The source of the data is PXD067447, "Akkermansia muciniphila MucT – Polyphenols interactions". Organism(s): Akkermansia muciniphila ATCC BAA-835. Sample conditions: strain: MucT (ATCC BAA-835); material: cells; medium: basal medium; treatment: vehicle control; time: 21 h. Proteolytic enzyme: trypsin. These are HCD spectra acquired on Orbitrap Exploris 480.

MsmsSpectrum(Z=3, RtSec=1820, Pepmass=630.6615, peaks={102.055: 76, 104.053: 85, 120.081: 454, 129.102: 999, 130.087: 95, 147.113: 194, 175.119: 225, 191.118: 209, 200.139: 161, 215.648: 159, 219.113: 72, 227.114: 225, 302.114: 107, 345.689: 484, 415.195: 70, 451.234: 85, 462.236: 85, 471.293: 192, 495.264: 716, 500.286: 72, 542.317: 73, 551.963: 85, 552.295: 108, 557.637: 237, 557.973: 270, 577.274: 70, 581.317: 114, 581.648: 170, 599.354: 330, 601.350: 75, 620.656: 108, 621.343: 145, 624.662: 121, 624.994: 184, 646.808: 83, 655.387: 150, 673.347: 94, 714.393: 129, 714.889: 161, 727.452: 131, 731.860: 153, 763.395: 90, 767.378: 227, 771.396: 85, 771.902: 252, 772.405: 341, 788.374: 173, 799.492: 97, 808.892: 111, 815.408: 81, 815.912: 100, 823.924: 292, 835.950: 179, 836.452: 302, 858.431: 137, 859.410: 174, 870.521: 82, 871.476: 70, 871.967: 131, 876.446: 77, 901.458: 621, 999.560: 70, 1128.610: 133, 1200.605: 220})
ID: SRIAGLGMDLADMERVR (confident)
Calculated mass: 1888.9611 Da
Share of listed intensity explained: 42%
Cleavages seen: 10 of 16
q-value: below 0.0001
Protein match: Holo-[acyl-carrier-protein] synthase (acpS, B2URE8)
Protein's organism: Akkermansia muciniphila
Neutral mass: 1888.963 Da
Fragment annotation:
175.119,y1
215.648,y3 2+
345.689,y5 2+
495.264,y8 2+
646.808,y11 2+
731.860,y13 2+
767.378,y14 2+
823.924,y15 2+
655.387,b7
901.458,b9
451.234,b9 2+
1200.605,b12
808.892,b15 2+
858.431,b16 2+
673.347,y5-NH3
788.374,y6-NH3
859.410,y7-NH3
815.408,y15-NH3 2+
227.114,b2-NH3
624.662,prec-H2O 3+
102.055,immonium E
104.053,immonium M
624.994,prec-H2O 3+ M+1
815.912,y15-NH3 2+ M+1